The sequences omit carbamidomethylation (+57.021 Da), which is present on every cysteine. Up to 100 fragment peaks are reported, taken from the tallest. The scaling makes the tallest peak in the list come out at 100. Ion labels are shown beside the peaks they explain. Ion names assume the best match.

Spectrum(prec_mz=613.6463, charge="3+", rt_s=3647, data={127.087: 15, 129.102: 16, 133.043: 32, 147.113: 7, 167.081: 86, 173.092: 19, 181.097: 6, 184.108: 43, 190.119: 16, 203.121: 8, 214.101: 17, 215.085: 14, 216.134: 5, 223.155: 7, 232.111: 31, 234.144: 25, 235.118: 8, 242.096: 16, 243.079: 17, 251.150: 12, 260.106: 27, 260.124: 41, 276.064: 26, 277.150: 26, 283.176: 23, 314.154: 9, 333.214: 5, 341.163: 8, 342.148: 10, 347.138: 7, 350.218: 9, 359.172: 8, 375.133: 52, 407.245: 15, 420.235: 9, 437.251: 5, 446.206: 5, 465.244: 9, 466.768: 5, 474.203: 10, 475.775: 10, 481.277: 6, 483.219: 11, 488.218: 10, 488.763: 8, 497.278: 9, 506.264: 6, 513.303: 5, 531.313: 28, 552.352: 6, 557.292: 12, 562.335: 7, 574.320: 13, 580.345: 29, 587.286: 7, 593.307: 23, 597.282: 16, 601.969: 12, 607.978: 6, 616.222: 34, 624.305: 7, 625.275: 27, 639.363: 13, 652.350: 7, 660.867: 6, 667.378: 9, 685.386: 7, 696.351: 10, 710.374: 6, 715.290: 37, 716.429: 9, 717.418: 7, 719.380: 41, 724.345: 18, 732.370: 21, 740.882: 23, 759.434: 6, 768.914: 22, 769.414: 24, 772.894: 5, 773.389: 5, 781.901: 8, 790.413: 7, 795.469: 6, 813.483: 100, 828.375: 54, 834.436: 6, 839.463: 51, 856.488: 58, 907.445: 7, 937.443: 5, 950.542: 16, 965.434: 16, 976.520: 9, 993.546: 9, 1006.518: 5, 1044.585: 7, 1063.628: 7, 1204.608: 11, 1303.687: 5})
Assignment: no peptide assigned
Precursor neutral mass: 1837.917 Da

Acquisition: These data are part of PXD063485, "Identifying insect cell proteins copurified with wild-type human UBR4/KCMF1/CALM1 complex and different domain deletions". Organism of origin: Trichoplusia ni. Sample conditions: strain: High Five cells; material: purified recombinant human UBR4/KCMF1/CALM1 complex with copurified insect proteins; extract: HisTrap affinity and size-exclusion purification. Enzyme used for proteolysis: trypsin. Acquisition: HCD on Orbitrap Exploris 480.